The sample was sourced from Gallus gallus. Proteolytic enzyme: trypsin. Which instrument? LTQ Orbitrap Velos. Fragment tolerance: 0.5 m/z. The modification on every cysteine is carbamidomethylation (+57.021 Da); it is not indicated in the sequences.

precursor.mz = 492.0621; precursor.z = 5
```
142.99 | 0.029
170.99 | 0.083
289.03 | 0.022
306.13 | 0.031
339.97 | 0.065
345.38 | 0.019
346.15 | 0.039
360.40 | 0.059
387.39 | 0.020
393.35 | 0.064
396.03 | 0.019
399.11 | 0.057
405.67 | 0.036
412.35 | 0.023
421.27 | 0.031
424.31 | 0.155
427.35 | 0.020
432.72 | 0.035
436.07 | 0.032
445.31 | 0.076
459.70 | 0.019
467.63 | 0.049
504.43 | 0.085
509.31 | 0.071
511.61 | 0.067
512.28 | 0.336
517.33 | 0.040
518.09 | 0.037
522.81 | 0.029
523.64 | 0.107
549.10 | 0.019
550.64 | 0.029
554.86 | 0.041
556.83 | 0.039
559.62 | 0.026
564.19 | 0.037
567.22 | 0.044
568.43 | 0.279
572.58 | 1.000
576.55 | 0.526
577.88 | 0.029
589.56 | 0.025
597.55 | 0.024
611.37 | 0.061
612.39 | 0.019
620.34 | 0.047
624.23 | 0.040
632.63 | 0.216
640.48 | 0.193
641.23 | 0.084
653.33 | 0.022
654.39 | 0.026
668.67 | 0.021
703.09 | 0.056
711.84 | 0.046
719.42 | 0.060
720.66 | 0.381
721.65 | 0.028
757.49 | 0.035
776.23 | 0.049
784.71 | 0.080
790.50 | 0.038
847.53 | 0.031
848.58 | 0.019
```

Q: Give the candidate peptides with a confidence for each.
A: AVAGSHPVAVQCQEAQLVVTVHR
Estimated confidence: 99%

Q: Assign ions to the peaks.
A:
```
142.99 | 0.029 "unknown"
170.99 | 0.083 "b2"
289.03 | 0.022 "unknown"
306.13 | 0.031 "unknown"
339.97 | 0.065 "unknown"
345.38 | 0.019 "unknown"
346.15 | 0.039 "unknown"
360.40 | 0.059 "unknown"
387.39 | 0.020 "unknown"
393.35 | 0.064 "unknown"
396.03 | 0.019 "unknown"
399.11 | 0.057 "unknown"
405.67 | 0.036 "unknown"
412.35 | 0.023 "unknown"
421.27 | 0.031 "unknown"
424.31 | 0.155 "unknown"
427.35 | 0.020 "unknown"
432.72 | 0.035 "unknown"
436.07 | 0.032 "unknown"
445.31 | 0.076 "unknown"
459.70 | 0.019 "unknown"
467.63 | 0.049 "unknown"
504.43 | 0.085 "unknown"
509.31 | 0.071 "b11(2+)"
511.61 | 0.067 "unknown"
512.28 | 0.336 "y4"
517.33 | 0.040 "unknown"
518.09 | 0.037 "unknown"
522.81 | 0.029 "unknown"
523.64 | 0.107 "y13(3+)"
549.10 | 0.019 "unknown"
550.64 | 0.029 "unknown"
554.86 | 0.041 "unknown"
556.83 | 0.039 "unknown"
559.62 | 0.026 "unknown"
564.19 | 0.037 "unknown"
567.22 | 0.044 "unknown"
568.43 | 0.279 "unknown"
572.58 | 1.000 "unknown"
576.55 | 0.526 "y10(2+)"
577.88 | 0.029 "unknown"
589.56 | 0.025 "unknown"
597.55 | 0.024 "unknown"
611.37 | 0.061 "y5"
612.39 | 0.019 "y5+i"
620.34 | 0.047 "b7"
624.23 | 0.040 "unknown"
632.63 | 0.216 "unknown"
640.48 | 0.193 "y11(2+)"
641.23 | 0.084 "unknown"
653.33 | 0.022 "b13(2+)"
654.39 | 0.026 "unknown"
668.67 | 0.021 "unknown"
703.09 | 0.056 "unknown"
711.84 | 0.046 "unknown"
719.42 | 0.060 "b8"
720.66 | 0.381 "y12(2+)"
721.65 | 0.028 "unknown"
757.49 | 0.035 "unknown"
776.23 | 0.049 "unknown"
784.71 | 0.080 "y13(2+)"
790.50 | 0.038 "b9"
847.53 | 0.031 "unknown"
848.58 | 0.019 "unknown"
```

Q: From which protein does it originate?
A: Zona pellucida sperm-binding protein 3 (ZP3, P79762), residues 47 to 69.